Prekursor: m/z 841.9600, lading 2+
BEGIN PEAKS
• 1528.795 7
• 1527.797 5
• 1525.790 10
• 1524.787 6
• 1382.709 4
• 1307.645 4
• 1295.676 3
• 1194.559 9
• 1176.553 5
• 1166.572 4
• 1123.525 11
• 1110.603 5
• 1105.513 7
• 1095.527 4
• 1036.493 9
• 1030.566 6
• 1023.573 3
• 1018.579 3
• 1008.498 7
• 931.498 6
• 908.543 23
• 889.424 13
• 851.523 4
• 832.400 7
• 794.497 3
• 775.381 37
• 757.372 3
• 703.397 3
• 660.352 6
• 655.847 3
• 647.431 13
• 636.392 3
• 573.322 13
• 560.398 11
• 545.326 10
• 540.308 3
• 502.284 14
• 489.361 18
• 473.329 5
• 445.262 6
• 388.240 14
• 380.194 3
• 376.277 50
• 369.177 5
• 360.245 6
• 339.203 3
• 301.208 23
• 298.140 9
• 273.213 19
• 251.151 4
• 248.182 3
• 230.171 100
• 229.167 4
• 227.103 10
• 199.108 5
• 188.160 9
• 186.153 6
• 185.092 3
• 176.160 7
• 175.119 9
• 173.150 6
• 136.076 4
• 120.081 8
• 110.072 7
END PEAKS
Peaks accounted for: y1 (376.277) | y2 (489.361) | y3 (560.398) | y4 (647.431) | y5 (794.497) | y6 (851.523) | y7 (908.543) | y8 (1023.573) | y9 (1110.603) | y12 (1295.676) | y13 (1382.709) | b1 (301.208) | b2 (388.240) | b3 (445.262) | b4 (502.284) | b5 (573.322) | b6 (660.352) | b7 (775.381) | b8 (832.400) | b9 (889.424) | b10 (1036.493) | b11 (1123.525) | b12 (1194.559) | b13 (1307.645) | b7-H2O (757.372) | b11-H2O (1105.513) | b12-H2O (1176.553) | a1 (273.213) | a2 (360.245) | a5 (545.326) | a10 (1008.498) | a11 (1095.527) | a12 (1166.572) | imm(F) (120.081) | tag ion (230.171)
Best match: [+229.1629]-ASGGASDGGFSAIK[+229.1629] (near certain)
Mods: a TMT 6/10/11-plex tag on the N-terminus and a TMT 6/10/11-plex tag on K14
Intensity explained: 75%
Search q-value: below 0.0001
Neutral mass: 1681.905 Da

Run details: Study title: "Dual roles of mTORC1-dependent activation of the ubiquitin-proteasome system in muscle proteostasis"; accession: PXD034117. Source species: Mus musculus. Experimental condition: material: skeletal muscle. The protease used was trypsin. The data come from Q Exactive HF.